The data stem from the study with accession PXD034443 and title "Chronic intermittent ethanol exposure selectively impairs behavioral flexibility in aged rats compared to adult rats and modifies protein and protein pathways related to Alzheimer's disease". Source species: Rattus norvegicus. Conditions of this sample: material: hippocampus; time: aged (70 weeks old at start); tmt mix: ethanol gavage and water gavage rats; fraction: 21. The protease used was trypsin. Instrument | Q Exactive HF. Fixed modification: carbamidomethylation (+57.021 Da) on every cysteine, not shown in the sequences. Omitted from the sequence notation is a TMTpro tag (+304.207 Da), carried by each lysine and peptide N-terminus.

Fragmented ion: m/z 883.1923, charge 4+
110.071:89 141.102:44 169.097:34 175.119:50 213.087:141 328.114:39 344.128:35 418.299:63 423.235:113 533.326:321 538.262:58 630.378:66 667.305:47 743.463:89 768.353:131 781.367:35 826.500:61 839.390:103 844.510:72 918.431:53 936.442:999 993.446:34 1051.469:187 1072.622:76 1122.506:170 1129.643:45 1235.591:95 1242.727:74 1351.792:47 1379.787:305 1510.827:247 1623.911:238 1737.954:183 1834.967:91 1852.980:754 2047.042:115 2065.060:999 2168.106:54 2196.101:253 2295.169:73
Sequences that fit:
1. IDPLTLDGLHMLNDPDMVLADPATEDTFR, probability 0.99
Modified residues: only the fixed ones; Error: -1.1 ppm; Matched intensity: 99%; Bond coverage: 25 of 28; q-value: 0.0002; Precursor neutral mass: 3528.740 Da; Residues the ladder does not order: L6-D7, P15-D16, T27-F28
Fragment matches:
* 110.071 = immonium H
* 141.102 = internal PA-CO
* 169.097 = internal PA
* 175.119 = y1
* 213.087 = internal DP
* 328.114 = internal DPD
* 344.128 = internal PDM
* 418.299 = b1
* 423.235 = y3
* 533.326 = b2
* 538.262 = y4
* 630.378 = b3
* 667.305 = y5
* 743.463 = b4
* 768.353 = y6
* 826.500 = b5-H2O
* 839.390 = y7
* 844.510 = b5
* 918.431 = y8-H2O
* 936.442 = y8
* 1051.469 = y9
* 1072.622 = b7
* 1122.506 = y10
* 1129.643 = b8
* 1235.591 = y11
* 1242.727 = b9
* 1351.792 = a10
* 1379.787 = b10
* 1510.827 = b11
* 1623.911 = b12
* 1737.954 = b13
* 1834.967 = b14-H2O
* 1852.980 = b14
* 2047.042 = b16-H2O
* 2065.060 = b16
* 2168.106 = a17
* 2196.101 = b17
* 2295.169 = b18